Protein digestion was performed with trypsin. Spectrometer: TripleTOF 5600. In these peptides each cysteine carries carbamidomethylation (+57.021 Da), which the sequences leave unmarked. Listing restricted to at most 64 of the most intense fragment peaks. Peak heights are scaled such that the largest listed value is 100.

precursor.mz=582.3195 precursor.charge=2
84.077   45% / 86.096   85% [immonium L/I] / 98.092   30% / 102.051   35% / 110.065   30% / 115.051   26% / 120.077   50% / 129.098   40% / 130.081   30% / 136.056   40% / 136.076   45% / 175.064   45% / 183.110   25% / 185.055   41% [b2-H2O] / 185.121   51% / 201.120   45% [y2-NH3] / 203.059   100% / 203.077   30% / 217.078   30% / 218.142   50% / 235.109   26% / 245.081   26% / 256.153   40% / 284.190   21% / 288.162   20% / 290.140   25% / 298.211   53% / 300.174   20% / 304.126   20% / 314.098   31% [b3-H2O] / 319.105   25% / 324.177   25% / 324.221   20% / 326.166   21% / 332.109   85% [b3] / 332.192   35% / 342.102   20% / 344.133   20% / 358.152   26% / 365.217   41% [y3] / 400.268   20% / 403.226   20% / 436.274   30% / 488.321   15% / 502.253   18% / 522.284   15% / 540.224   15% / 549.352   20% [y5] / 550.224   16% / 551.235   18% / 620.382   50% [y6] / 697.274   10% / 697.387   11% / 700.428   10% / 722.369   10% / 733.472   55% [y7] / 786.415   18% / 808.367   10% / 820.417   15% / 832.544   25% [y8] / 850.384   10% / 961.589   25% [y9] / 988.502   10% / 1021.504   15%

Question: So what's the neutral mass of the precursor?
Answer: From (m/z − 1.00728) × 2 we get 1162.624 Da.

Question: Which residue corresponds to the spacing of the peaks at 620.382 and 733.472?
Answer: The interval measures 113.090 and matches leucine or isoleucine (L/I), residue mass 113.084.

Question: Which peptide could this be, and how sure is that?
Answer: SDEVLALAFAK (firm)